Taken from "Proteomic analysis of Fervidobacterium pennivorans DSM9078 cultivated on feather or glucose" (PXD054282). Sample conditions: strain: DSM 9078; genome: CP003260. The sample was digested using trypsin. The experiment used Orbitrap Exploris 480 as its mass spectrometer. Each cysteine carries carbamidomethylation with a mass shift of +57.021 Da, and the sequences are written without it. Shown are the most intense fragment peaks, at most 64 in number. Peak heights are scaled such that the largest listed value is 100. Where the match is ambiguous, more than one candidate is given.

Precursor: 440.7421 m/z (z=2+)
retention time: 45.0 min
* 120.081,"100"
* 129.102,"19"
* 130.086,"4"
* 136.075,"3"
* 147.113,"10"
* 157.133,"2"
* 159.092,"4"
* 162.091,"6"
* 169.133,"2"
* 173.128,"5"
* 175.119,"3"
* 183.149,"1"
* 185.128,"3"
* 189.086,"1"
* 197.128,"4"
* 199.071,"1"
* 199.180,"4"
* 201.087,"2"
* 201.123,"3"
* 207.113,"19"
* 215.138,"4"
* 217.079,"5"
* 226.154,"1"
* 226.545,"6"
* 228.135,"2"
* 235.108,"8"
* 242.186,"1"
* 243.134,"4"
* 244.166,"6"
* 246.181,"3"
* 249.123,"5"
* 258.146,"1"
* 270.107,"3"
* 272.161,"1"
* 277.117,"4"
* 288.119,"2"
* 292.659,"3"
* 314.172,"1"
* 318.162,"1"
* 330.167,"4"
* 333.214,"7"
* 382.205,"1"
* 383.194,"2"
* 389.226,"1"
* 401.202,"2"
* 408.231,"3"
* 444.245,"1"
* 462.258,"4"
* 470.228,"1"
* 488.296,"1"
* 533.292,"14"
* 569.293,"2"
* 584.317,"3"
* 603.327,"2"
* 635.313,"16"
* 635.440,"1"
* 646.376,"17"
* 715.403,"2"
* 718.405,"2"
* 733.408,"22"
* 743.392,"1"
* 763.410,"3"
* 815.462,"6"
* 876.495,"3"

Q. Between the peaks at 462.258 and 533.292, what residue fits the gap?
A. The spacing of 71.034 matches alanine (A), whose residue mass is 71.037.

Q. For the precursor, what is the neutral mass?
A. 879.470 Da [(m/z − 1.00728) × 2].

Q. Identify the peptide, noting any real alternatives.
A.
#1 FSLAESVK 0.99

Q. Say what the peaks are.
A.
mz,ion
120.081,imm. F
129.102,y1-H2O
130.086,y1-NH3
147.113,y1
157.133,int(LA-CO)
173.128,int(SL-CO)
185.128,int(LA)
201.087,int(AE)
201.123,int(SL)
207.113,a2
235.108,b2
246.181,y2
258.146,y5-H2O²⁺
270.107,int(AES-H2O)
272.161,int(SLA)
288.119,int(AES)
314.172,int(LAE)
333.214,y3
401.202,int(SLAE)
444.245,y4-H2O
462.258,y4
533.292,y5
646.376,y6
715.403,y7-H2O
733.408,y7